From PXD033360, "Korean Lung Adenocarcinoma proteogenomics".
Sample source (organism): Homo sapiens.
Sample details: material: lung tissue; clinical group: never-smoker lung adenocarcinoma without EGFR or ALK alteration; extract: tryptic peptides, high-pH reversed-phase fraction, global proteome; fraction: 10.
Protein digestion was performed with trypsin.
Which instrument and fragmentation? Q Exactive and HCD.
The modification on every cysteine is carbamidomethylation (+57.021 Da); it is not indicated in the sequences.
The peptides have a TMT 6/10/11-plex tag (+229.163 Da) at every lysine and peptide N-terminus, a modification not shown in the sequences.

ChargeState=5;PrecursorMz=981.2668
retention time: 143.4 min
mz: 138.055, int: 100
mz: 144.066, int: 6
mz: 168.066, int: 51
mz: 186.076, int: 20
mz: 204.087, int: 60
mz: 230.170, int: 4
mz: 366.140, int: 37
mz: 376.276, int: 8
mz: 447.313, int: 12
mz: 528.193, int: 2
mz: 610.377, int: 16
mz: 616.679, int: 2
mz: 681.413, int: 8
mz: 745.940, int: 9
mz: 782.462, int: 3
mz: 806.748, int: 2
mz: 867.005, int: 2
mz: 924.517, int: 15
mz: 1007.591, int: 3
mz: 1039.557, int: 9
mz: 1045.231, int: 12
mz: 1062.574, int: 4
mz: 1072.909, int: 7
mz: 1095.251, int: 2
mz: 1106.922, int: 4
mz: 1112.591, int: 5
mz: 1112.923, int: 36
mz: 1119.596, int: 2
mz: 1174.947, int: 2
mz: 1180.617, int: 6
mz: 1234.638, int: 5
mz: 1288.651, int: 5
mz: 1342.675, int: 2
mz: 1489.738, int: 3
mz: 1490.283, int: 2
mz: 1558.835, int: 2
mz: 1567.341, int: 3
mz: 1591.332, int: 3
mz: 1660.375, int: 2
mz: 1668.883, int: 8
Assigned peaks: 376.276 -> y1 +K, 447.313 -> y2 +A, 610.377 -> y3 +Y, 681.413 -> y4 +A, 782.462 -> y5 +T, 1007.591 -> b4, 745.940 -> b8²⁺, 867.005 -> b10²⁺ +LE, 924.517 -> b11²⁺ +D, 616.679 -> b11³⁺, 1062.574 -> b13²⁺ +FE, 1119.596 -> b14²⁺ +N, 138.055 -> oxonium HexNAc fragment, 144.066 -> oxonium HexNAc fragment, 168.066 -> oxonium HexNAc-2H2O, 186.076 -> oxonium HexNAc-H2O, 204.087 -> oxonium HexNAc, 366.140 -> oxonium HexHexNAc, 528.193 -> oxonium Hex2HexNAc, 1045.231 -> Y0³⁺, 1112.923 -> Y1³⁺, 1180.617 -> Y2³⁺, 1234.638 -> Y3³⁺, 1288.651 -> Y4³⁺, 1342.675 -> Y5³⁺, 1567.341 -> Y0²⁺, 1668.883 -> Y1²⁺, 230.170 -> cleaved tag
Candidates, best first:
1. QKYELRVDLEDFEN(HexNAc4Hex5Fuc1)NTAYAK [0.90]
Chemical formula: C200[13C]12H336N35[15N]3O92
Theoretical neutral mass: 4901.3095 Da
Precursor mass error: -2.4 ppm
Backbone bonds with an ion: 11 of 19
Source protein: Microfibril-associated glycoprotein 4 (MFAP4, P55083)
Observed mass: 4901.298 Da